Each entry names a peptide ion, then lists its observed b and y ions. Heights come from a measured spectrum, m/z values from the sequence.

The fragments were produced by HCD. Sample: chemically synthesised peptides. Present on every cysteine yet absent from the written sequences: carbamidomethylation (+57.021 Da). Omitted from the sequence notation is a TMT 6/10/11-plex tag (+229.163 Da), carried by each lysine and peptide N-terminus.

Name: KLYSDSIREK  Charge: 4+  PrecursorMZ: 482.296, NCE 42
253.163 2 y2++
294.218 16 b1++
331.213 3 y3++
350.760 15 b2++
376.276 52 y1+
387.755 5 y4++
431.271 65 y5++
432.291 14 b3++
474.622 5 b8+++
475.807 10 b4++
488.785 3 y6++
505.318 41 y2+
532.301 10 y7++
533.321 100 b5++
576.837 29 b6++
587.428 3 b1+
613.833 10 y8++
633.379 7 b7++
670.375 10 y9++
861.536 3 y5+

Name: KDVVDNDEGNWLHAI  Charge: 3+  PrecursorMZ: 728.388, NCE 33
203.139 1 y2+
340.198 38 y3+
351.731 20 b2++
401.265 7 b3++
450.800 8 b4++
453.282 4 y4+
508.313 28 b5++
565.335 4 b6++
622.848 25 b7++
639.361 1 y5+
687.369 14 b8++
702.455 2 b2+
715.880 14 b9++
772.901 100 b10++
810.426 1 y7+
865.941 52 b11++
922.483 32 b12++
939.468 2 y8+
1168.538 2 y10+
1544.796 2 b10+

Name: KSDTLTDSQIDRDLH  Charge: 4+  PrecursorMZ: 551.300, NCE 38
156.077 97 y1+
269.161 22 y2+
270.648 7 y4++
294.218 4 b1++
337.734 2 b2++
384.188 2 y3+
384.704 2 y6++
395.247 80 b3++
445.771 51 b4++
448.733 1 y7++
492.249 6 y8++
502.313 33 b5++
540.289 9 y4+
552.837 16 b6++
587.428 1 b1+
607.004 8 b12+++
610.350 82 b7++
645.346 100 b13+++
653.866 18 b8++
655.316 23 y5+
683.041 7 b14+++
717.896 10 b9++
768.400 19 y6+
774.438 1 b10++
789.487 2 b3+
831.951 3 b11++
896.458 2 y7+
983.490 5 y8+
1098.517 3 y9+
1199.565 3 y10+

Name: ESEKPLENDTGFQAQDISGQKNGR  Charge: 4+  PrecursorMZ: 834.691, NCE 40
175.119 17 y1+
232.140 9 y2+
346.183 9 y3+
352.224 3 y4++
359.213 28 b1+
444.764 10 y6++
446.245 11 b2+
466.776 61 b4++
488.280 13 y7++
515.303 11 b5++
544.822 100 y8++
571.845 31 b6++
575.287 31 b3+
602.336 10 y9++
636.366 45 b7++
666.365 10 y10++
693.387 23 b8++
701.884 19 y11++
703.441 6 y4+
750.901 88 b9++
765.913 7 y12++
801.425 25 b10++
829.935 73 b11++
831.500 3 y5+
839.447 7 y13++
867.958 10 y14++
888.521 18 y6+
903.470 32 b12++
918.482 33 y15++
921.159 4 y21+++
932.545 33 b4+
967.499 33 b13++
975.553 40 y7+
975.995 8 y16++
993.184 7 y23+++
1003.018 8 b14++
1033.017 10 y17++
1054.549 14 b23+++
1067.047 3 b15++
1088.637 31 y8+
1097.538 6 y18++
1124.560 17 b16++
1202.606 15 y20++
1203.664 29 y9+
1271.725 7 b7+
1331.723 11 y10+
1402.760 18 y11+
1500.795 4 b9+
1530.819 5 y12+
1734.908 3 y14+

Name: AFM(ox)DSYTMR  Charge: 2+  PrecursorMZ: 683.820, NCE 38
175.119 68 y1+
301.207 52 b1+
306.159 13 y2+
407.207 6 y3+
448.276 22 b2+
570.270 8 y4+
595.311 5 b3+
657.302 100 y5+
710.338 9 b4+
772.329 9 y6+
797.370 9 b5+
960.433 4 b6+

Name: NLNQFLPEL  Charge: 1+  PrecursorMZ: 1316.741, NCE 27
344.213 3 b1+
358.197 2 y3+
457.297 5 b2+
571.340 6 b3+
699.399 14 b4+
846.467 40 b5+
959.551 100 b6+
1056.604 1 b7+
1185.646 7 b8+

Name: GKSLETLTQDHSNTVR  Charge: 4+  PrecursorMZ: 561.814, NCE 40
175.119 60 y1+
274.187 6 y2+
322.728 3 b2++
357.188 14 y6++
366.244 8 b3++
375.235 7 y3+
414.702 3 y7++
422.786 23 b4++
487.308 84 b5++
489.278 17 y4+
537.832 100 b6++
556.982 3 b11+++
576.310 71 y5+
594.374 38 b7++
644.897 19 b8++
708.927 4 b9++
713.369 45 y6+
766.440 31 b10++
828.396 23 y7+
956.454 13 y8+
973.608 4 b5+
1057.502 13 y9+

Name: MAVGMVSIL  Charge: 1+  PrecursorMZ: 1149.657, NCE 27
361.211 12 b1+
432.248 23 b2+
531.316 47 b3+
588.338 21 b4+
719.378 57 b5+
789.454 2 y8+
818.447 100 b6+
905.479 67 b7+
1018.563 48 b8+